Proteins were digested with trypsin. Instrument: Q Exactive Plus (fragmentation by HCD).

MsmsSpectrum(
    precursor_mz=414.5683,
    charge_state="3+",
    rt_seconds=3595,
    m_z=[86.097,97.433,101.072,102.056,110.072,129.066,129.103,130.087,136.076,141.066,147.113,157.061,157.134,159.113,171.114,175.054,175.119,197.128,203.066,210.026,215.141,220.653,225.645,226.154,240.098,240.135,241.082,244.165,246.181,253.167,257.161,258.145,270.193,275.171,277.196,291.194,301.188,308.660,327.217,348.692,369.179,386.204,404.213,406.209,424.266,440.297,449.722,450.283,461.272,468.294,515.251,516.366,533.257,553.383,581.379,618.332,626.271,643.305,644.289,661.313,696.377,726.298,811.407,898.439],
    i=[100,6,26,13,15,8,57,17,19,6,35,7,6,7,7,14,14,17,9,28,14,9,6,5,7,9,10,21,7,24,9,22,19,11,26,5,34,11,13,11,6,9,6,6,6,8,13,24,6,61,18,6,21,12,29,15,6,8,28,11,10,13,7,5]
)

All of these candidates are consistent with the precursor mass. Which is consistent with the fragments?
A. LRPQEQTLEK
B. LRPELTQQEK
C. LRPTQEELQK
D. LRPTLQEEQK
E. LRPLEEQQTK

Which one? D, LRPTLQEEQK. Count the b and y ions that match: 2 for A, 3 for B, 4 for C, 9 for D and 2 for E.

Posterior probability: 0.99
Fragment matches:
- y1, 147.113
- y2, 275.171
- y3, 404.213
- y4, 533.257
- y5, 661.313
- b2, 270.193
- b4, 468.294
- b5, 581.379
- b5²⁺, 291.194
- y1-H2O, 129.103
- y1-NH3, 130.087
- y2-H2O, 257.161
- y2-NH3, 258.145
- y3-H2O, 386.204
- y4-H2O, 515.251
- y5-H2O, 643.305
- y5-NH3, 644.289
- b2-NH3, 253.167
- b3-H2O²⁺, 175.119
- b4-H2O, 450.283
- b4-H2O²⁺, 225.645
- a4, 440.297
- a5, 553.383
- internal TL-H2O, 197.128
- internal TL, 215.141
- imm L/I, 86.097
- imm Q, 101.072
- imm E, 102.056